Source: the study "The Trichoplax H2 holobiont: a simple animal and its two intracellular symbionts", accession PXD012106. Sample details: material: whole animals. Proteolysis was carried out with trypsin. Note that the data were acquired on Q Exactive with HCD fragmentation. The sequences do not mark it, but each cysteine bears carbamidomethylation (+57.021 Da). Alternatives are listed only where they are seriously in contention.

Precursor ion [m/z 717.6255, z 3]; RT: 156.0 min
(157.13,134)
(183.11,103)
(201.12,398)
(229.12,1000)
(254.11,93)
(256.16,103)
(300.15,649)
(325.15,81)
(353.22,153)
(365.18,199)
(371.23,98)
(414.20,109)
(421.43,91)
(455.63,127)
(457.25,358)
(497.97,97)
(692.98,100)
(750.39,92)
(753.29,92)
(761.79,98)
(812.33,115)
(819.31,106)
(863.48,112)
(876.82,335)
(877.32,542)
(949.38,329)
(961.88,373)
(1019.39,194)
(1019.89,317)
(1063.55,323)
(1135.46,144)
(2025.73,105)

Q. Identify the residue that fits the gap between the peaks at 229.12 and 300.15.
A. The interval measures 71.03 and matches alanine (A), residue mass 71.04.

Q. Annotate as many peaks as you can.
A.
  365.18 y3 +SMK
  812.33 y7
  949.38 y8 +H
  1135.46 y9 +W
  761.79 y12++ +EEE
  819.31 y13++ +D
  876.82 y14++ +D
  961.88 y16++ +AV
  1019.39 y17++ +D
  229.12 b2 +ID
  300.15 b3 +A
  753.29 y12-NH3++
  201.12 a2
  877.32 y14++ 13C
  1019.89 y17++ 13C

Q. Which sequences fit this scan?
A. IDAVDDEEEWHATCDSMK (99%)

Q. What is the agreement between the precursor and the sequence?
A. Taking 717.6262 as the calculated m/z, the error equals -1.0 ppm.

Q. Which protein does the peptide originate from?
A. Myosin motor domain-containing protein (TRIADDRAFT_20764, B3RQ46, Trichoplax adhaerens), residues 304 to 321.

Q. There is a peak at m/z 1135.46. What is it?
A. The identity of the m/z 1135.46 peak is y9: the last 9 residues (WHATCDSMK), charge 1+.